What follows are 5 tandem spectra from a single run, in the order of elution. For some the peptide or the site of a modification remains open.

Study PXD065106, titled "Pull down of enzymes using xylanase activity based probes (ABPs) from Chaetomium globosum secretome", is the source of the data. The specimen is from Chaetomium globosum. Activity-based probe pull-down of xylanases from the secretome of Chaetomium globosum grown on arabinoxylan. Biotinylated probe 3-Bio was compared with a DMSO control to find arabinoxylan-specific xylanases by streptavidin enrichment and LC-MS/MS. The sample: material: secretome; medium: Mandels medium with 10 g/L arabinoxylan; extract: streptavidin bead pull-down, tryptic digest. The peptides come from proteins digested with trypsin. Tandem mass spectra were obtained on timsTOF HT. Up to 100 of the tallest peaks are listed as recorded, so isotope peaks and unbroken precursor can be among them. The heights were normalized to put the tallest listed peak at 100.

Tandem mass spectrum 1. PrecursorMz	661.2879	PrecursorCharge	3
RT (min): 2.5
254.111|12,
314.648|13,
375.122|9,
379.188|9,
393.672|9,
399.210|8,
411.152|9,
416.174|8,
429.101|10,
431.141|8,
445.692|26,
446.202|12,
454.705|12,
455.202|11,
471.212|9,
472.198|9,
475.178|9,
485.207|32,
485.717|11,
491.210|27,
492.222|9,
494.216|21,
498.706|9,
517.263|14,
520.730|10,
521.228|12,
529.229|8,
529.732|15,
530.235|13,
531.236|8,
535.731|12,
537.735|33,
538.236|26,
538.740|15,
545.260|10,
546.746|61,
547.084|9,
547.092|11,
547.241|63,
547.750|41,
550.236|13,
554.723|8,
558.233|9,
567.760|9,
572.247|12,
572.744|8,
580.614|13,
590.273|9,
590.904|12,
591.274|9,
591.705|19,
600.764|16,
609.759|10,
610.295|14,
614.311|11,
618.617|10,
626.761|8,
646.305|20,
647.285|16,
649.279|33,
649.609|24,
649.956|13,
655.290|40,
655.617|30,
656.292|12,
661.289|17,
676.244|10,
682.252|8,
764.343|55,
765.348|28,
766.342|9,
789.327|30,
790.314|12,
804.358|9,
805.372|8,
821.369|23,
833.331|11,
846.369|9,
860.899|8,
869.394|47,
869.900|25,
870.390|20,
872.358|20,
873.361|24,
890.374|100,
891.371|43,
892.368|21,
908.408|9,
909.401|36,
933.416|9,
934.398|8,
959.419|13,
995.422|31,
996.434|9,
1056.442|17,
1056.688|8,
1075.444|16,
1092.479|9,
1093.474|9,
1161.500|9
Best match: DEEGKTETPSSGSSVDDNK
Probability: 0.99
Modified residues: none | Elemental formula: C77H124N22O39 | Peptide ends: one end was not made by the enzyme
Annotation:
431.14: b(4)
445.69: b(8)++
454.71: y(9)++
485.21: b(9)-H2O++
491.21: y(4)
494.22: b(9)++
529.23: b(10)-NH3++
537.74: b(10)++
538.24: b(10)++ M+1
538.74: b(10)++ M+2
546.75: y(11)++
572.25: b(11)-H2O++
572.74: b(11)-H2O++ M+1
590.27: y(5)
600.76: b(12)-H2O++
609.76: b(12)++
655.29: p-H2O+++
661.29: p+++
764.34: y(7)
765.35: y(7) M+1
789.33: b(7)
821.37: y(8)
869.39: y(17)++
869.90: y(17)++ M+1
872.36: b(8)-H2O
873.36: b(8)-NH3
890.37: b(8)
891.37: b(8) M+1
892.37: b(8) M+2
908.41: y(9)
995.42: y(10)
996.43: y(10) M+1
1056.44: b(10)-H2O
1075.44: y(11)-NH3
1092.48: y(11)
1093.47: y(11) M+1
1161.50: b(11)

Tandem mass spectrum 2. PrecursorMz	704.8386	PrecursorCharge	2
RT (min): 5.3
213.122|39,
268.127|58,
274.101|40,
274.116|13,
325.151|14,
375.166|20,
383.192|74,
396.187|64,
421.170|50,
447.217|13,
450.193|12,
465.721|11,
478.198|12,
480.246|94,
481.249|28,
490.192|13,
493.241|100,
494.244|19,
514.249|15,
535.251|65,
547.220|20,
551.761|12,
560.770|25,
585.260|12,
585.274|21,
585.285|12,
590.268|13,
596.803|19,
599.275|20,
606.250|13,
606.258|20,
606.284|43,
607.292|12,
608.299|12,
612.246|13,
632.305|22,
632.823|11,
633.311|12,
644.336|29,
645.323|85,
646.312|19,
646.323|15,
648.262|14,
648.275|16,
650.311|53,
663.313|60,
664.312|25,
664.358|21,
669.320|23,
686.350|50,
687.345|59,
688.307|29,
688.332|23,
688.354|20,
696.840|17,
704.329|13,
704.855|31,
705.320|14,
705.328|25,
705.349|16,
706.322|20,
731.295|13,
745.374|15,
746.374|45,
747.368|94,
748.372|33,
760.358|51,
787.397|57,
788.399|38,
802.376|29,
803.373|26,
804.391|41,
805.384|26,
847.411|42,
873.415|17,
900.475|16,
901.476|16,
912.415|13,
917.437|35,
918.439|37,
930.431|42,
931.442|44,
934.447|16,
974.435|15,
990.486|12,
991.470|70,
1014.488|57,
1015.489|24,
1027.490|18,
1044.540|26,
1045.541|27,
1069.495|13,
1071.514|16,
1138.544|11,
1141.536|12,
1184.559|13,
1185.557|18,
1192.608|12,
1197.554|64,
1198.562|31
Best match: SEFGSITPENAQK isolated at M+1
Probability: 0.80
Next best: other - 0.20
Annotation:
421.17: b(4)
490.19: b(5)-H2O
514.25: y(10)-NH3++
669.32: y(6)-NH3
686.35: y(6)
787.40: y(7)
788.40: y(7) M+1
900.48: y(8)
901.48: y(8) M+1
930.43: b(9)-H2O
931.44: b(9)-H2O M+1
1044.54: y(10)
1045.54: y(10) M+1

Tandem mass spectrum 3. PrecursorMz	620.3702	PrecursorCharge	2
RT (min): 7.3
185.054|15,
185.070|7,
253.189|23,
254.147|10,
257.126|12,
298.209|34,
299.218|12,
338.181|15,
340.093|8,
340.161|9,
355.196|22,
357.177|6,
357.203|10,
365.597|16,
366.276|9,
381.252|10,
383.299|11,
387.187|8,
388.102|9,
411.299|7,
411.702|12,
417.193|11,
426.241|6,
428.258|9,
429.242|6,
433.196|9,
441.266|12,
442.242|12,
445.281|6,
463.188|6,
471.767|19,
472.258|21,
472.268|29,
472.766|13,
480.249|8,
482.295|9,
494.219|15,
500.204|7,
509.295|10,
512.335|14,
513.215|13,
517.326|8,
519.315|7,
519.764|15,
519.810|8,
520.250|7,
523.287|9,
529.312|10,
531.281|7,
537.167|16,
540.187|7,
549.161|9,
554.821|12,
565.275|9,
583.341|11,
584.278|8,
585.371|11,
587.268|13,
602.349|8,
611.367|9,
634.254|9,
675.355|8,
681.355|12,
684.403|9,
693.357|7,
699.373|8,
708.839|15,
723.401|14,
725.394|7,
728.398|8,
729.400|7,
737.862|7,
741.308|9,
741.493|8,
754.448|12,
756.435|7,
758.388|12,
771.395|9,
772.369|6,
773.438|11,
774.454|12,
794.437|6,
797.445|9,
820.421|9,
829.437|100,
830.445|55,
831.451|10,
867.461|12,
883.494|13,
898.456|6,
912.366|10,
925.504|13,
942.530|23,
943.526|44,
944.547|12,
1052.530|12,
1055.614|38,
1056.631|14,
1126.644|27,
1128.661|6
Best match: LALLTQQVEPK
Probability: 0.99
Modified residues: none | Elemental formula: C56H98N14O17
Annotation:
298.21: b(3)
355.20: y(3)-H2O
357.18: internal-QVE
383.30: a(4)
411.30: b(4)
471.77: y(8)++
472.27: y(4)
512.34: b(5)
554.82: y(10)-H2O++
611.37: p-H2O++
728.40: y(6)
729.40: y(6) M+1
829.44: y(7)
830.45: y(7) M+1
831.45: y(7) M+2
925.50: y(8)-NH3
942.53: y(8)
1055.61: y(9)
1126.64: y(10)

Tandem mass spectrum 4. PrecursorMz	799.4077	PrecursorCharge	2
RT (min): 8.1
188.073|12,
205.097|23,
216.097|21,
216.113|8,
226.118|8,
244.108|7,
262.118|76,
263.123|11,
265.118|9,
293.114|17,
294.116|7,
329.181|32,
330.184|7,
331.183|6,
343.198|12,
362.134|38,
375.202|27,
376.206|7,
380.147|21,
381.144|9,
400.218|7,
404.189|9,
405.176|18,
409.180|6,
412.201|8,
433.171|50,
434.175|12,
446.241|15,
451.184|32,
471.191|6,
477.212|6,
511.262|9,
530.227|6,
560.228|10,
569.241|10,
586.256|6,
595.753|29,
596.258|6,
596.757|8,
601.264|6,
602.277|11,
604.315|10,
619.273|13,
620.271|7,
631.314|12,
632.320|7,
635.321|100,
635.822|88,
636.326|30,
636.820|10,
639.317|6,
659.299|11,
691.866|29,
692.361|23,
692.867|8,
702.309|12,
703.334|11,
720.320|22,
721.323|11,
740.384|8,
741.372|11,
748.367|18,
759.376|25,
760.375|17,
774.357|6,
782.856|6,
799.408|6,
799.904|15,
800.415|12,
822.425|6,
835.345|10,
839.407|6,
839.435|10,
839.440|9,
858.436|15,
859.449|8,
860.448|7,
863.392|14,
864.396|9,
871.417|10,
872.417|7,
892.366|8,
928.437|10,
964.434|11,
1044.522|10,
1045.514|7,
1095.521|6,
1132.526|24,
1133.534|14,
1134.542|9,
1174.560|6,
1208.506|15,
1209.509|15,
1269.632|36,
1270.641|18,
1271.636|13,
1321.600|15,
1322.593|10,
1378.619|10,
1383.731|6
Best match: SQLPQWVQNINDR
Probability: 0.99
Modified residues: none | Elemental formula: C69H108N22O22 | Peptide ends: one end was not made by the enzyme
Annotation:
216.10: b(2)
329.18: b(3)
330.18: b(3) M+1
404.19: y(3)
412.20: internal-PQW
511.26: internal-PQWV
631.31: y(5)
632.32: y(5) M+1
635.32: y(10)++
635.82: y(10)++ M+1
636.33: y(10)++ M+2
691.87: y(11)++
741.37: y(6)-H2O
759.38: y(6)
760.38: y(6) M+1
799.41: p++
822.43: b(7)-NH3
839.44: b(7)
858.44: y(7)
1044.52: y(8)
1269.63: y(10)
1270.64: y(10) M+1
1271.64: y(10) M+2

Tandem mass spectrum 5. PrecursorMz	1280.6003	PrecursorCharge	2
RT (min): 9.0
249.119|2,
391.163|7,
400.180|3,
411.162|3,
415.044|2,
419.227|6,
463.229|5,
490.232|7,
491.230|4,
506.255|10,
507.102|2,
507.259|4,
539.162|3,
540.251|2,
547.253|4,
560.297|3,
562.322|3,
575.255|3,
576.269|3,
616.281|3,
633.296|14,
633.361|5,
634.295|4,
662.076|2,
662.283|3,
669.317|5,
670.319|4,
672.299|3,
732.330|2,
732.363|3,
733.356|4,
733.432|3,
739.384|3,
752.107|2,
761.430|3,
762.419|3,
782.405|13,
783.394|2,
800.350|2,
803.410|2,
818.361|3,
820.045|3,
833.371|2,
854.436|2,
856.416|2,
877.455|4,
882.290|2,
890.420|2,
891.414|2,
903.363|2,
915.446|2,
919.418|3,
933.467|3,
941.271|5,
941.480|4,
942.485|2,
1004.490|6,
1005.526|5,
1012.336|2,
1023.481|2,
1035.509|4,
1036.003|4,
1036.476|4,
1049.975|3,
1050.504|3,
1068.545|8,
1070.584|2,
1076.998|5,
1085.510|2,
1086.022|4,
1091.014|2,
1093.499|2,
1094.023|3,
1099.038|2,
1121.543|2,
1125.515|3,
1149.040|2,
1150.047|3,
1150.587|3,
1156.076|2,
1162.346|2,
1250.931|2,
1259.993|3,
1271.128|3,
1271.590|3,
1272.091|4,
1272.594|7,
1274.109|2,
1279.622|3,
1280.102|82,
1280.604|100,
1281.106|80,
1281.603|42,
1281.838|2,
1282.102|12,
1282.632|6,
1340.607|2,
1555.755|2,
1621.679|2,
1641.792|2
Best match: DFGAVGDGVTDDTAAVQSALYSSQGK isolated at M+1
Probability: 0.90
Modified residues: none | Elemental formula: C108H167N29O43
Annotation:
391.16: b(4)
419.23: y(4)
490.23: b(5)
506.26: y(5)
507.26: y(5) M+1
547.25: b(6)
662.28: b(7)
669.32: y(6)
670.32: y(6) M+1
782.41: y(7)
800.35: b(9)-H2O
818.36: b(9)
919.42: b(10)
1050.50: y(10)-H2O
1068.55: y(10)
1149.04: y(24)++
1150.59: y(11)-NH3
1271.59: p-NH3++
1272.09: p-NH3++ M+1
1272.59: p-NH3++ M+2
1280.10: p++
1280.60: p++ M+1
1281.11: p++ M+2
1281.60: p++ M+3